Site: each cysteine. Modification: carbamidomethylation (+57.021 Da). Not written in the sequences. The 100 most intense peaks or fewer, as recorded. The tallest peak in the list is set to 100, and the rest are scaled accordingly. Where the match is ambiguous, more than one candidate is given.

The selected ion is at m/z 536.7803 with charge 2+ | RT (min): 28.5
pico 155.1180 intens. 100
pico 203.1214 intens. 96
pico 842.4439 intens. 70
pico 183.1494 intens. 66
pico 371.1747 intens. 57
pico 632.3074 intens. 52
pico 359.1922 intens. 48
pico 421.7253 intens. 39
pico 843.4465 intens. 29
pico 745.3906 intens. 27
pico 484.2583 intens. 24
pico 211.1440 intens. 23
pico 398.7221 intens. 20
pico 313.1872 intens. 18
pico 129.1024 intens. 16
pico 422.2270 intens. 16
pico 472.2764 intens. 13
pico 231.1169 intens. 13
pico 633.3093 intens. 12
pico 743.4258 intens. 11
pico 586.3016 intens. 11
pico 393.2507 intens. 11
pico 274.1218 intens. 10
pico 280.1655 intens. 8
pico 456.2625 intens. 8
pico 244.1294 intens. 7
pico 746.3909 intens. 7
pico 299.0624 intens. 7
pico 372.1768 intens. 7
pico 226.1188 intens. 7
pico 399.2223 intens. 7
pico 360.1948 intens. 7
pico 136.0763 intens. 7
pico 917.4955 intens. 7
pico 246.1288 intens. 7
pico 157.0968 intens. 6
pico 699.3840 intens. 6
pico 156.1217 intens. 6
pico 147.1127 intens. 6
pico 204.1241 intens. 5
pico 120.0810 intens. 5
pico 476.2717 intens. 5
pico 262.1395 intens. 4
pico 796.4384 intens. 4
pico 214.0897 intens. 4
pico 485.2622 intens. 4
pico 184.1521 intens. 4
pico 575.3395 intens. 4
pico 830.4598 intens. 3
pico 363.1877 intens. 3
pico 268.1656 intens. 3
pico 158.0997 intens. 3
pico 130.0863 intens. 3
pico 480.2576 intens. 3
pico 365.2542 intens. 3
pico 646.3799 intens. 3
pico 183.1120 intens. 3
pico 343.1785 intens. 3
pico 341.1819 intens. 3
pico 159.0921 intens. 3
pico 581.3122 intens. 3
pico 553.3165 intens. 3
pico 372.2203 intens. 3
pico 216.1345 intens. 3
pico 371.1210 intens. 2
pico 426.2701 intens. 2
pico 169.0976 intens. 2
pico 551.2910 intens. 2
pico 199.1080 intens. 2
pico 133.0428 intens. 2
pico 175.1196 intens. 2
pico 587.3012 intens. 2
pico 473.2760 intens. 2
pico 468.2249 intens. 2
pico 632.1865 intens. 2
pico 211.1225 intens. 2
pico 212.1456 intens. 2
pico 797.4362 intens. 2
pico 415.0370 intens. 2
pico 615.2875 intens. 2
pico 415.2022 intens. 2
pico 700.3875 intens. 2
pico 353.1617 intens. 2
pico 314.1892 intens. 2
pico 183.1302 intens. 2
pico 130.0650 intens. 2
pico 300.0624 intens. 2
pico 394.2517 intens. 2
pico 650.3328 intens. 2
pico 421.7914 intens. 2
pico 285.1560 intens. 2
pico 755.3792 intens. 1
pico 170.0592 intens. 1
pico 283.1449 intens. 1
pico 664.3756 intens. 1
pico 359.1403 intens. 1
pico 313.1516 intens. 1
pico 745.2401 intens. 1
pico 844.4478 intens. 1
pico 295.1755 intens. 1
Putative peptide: VMPICLPS(+27.99)K
Confidence: 90%
Formula: C47H81N11O13S2
Calculated monoisotopic mass: 1071.5457 Da
Identified fragments: 129.1024 is y1-H2O, 130.0863 is y1-NH3, 133.0428 is Imm-C(cam), 147.1127 is y1, 183.1494 is int(PI-CO), 184.1521 is int(PI-CO) isotope, 203.1214 is a2, 204.1241 is a2 isotope, 211.1440 is int(PI), 212.1456 is int(PI) isotope, 231.1169 is b2, 244.1294 is y2-H2O, 246.1288 is int(IC-CO), 262.1395 is y2, 274.1218 is int(IC), 341.1819 is y3-H2O, 359.1922 is y3, 360.1948 is y3 isotope, 371.1747 is int(PIC), 372.1768 is int(PIC) isotope, 421.7253 is y7^2, 422.2270 is y7^2 isotope, 472.2764 is y4, 473.2760 is y4 isotope, 484.2583 is int(PICL), 485.2622 is int(PICL) isotope, 581.3122 is int(PICLP), 632.3074 is y5, 633.3093 is y5 isotope, 745.3906 is y6, 746.3909 is y6 isotope, 842.4439 is y7, 843.4465 is y7 isotope, 844.4478 is y7 2nd isotope

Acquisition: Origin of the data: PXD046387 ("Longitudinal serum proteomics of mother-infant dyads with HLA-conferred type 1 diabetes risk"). The sample was obtained from Homo sapiens. Sample conditions: material: serum; clinical group: HLA-conferred type 1 diabetes risk; time: time of delivery. For digestion, trypsin was used. Setup: Q Exactive HF, HCD.